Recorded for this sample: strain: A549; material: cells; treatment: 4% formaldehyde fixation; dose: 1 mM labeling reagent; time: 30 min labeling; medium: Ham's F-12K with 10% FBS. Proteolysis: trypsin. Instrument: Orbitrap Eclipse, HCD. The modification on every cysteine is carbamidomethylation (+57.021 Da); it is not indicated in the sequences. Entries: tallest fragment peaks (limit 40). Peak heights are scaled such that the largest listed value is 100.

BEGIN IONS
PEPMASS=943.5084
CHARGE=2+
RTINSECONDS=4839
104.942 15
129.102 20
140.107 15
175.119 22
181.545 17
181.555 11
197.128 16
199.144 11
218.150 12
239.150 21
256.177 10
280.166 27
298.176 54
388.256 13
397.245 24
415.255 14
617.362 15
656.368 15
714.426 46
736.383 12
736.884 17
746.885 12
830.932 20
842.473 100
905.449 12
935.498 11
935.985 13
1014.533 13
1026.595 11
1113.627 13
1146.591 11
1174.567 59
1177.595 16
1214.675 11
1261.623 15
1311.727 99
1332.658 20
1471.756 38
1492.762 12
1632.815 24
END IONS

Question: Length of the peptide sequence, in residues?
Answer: It has 17 residues.

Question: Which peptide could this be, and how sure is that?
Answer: LTTVCPTSK[Propionyl]PQTQGLAK
Probability: 0.90

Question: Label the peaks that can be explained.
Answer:
- 218.150: y(2)
- 388.256: y(4)
- 617.362: y(6)
- 842.473: y(8)
- 1026.595: y(9)
- 1113.627: y(10)
- 1214.675: y(11)
- 1311.727: y(12)
- 656.368: y(12) 2+
- 1471.756: y(13)
- 736.383: y(13) 2+
- 415.255: b(4)
- 129.102: y(1)-H2O
- 197.128: b(2)-H2O
- 298.176: b(3)-H2O
- 397.245: b(4)-H2O
- 736.884: y(13) 2+ M+1

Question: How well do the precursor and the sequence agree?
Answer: The calculated m/z is 943.5062, so the error is +2.3 ppm.

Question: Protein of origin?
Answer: Proto-oncogene tyrosine-protein kinase Src (SRC, P12931, Homo sapiens), residues 244 to 260.